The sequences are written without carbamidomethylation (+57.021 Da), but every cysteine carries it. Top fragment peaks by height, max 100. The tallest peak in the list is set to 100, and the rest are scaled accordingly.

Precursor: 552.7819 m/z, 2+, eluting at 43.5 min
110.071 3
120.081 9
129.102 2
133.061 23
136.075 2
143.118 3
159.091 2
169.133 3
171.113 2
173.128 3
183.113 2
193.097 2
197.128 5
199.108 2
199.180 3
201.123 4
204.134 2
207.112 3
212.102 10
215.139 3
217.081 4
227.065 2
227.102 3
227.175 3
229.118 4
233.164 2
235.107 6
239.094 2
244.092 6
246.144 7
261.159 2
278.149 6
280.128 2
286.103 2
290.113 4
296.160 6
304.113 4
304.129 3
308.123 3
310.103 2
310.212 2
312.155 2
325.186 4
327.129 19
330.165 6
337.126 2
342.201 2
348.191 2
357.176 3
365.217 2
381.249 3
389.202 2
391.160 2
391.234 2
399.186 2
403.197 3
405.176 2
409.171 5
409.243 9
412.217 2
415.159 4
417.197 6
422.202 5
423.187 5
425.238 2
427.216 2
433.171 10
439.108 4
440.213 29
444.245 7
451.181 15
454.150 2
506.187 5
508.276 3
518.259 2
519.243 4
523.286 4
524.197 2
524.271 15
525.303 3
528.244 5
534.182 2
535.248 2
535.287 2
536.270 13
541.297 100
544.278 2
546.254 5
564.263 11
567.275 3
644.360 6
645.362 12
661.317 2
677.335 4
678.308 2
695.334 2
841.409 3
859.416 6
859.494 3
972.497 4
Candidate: FSSEIPPTLN
ID confidence: high
Competing matches: n/a
Calculated mass: 1103.5499 Da | Mass error: -0.6 ppm | Matched intensity: 56% | Bonds covered: 6 of 9 | Specificity: one end was not made by the enzyme | Stretches of unproven order: F1-S2, S3-E4, P7-T8
Assignments: 133.061 = y_1+ | 246.144 = y_2+ | 444.245 = y_4+ | 541.297 = y_5+ | 235.107 = b_2+ | 451.181 = b_4+ | 564.263 = b_5+ | 661.317 = b_6+ | 859.416 = b_8+ | 972.497 = b_9+ | 229.118 = y_2-NH3+ | 330.165 = y_3-NH3+ | 427.216 = y_4-NH3+ | 523.286 = y_5-H2O+ | 524.271 = y_5-NH3+ | 304.129 = b_3-H2O+ | 433.171 = b_4-H2O+ | 546.254 = b_5-H2O+ | 841.409 = b_8-H2O+ | 207.112 = a_2+ | 423.187 = a_4+ | 536.270 = a_5+ | 171.113 = int. PT-CO | 197.128 = int. TL-H2O | 199.108 = int. PT | 215.139 = int. TL | 217.081 = int. SE | 278.149 = int. PPT-H2O | 286.103 = int. SSE-H2O | 296.160 = int. PPT | 304.113 = int. SSE | 409.243 = int. IPPT | 417.197 = int. SSEI | 120.081 = imm F

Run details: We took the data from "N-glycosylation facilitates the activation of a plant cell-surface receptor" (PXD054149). Origin (species): Arabidopsis thaliana. The study investigates how N-glycosylation of the plant receptor kinase MIK2 promotes recognition of SCOOP peptides and co-receptor BAK1 binding. MIK2-HA was immunopurified from transgenic Arabidopsis seedlings and its N-glycosylation sites were mapped by LC-MS/MS; a single run is provided. Recorded for this sample: material: seedlings, MIK2-HA gel band; genotype: 35S::MIK2-HA overexpression; time: 2 weeks; medium: 1/2 MS plates; extract: anti-HA immunoprecipitation, in-gel trypsin digest. Digestion enzyme: trypsin. MS/MS on Orbitrap Fusion Lumos, fragmentation by HCD.